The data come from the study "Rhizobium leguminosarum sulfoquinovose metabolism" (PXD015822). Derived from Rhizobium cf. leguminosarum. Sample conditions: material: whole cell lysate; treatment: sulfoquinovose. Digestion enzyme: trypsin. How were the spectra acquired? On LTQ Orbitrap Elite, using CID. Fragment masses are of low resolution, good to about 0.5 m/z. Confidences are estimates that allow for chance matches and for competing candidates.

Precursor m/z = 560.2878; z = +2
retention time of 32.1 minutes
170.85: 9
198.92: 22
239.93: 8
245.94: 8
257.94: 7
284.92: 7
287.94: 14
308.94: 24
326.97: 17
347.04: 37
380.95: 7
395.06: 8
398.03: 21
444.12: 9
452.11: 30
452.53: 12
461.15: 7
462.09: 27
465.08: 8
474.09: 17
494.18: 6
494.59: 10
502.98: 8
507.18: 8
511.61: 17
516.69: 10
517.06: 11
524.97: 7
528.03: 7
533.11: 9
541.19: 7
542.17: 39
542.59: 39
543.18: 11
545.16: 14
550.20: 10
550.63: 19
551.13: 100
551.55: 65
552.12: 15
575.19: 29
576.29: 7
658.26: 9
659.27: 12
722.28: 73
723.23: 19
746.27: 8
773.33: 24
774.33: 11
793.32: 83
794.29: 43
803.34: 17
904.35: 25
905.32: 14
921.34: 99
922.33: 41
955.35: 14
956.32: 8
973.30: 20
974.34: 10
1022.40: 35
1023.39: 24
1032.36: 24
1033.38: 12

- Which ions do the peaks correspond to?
  347.04  y3 +AEK
462.09  y4 +D
575.19  y5 +L
722.28  y6 +F
793.32  y7 +A
921.34  y8 +Q
461.15  y8^2
1022.40  y9 +T
511.61  y9^2
198.92  b2 +PT
326.97  b3 +Q
398.03  b4 +A
545.16  b5 +F
658.26  b6 +L
773.33  b7 +D
973.30  b9 +AE
257.94  y2-18
444.12  y4-18
904.35  y8-17
380.95  b4-17
528.03  b5-17
955.35  b9-18
551.13  precursor-18^2
576.29  y5 isotope
723.23  y6 isotope
774.33  b7 isotope
794.29  y7 isotope
905.32  y8-17 isotope
922.33  y8 isotope
974.34  b9 isotope
1023.39  y9 isotope

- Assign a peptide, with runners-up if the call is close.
  PTQAFLDAEK, probability 99%

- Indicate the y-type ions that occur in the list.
  y3, y4, y5, y6, y7, y8 and y9.

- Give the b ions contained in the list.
  b2, b3, b4, b5, b6, b7 and b9.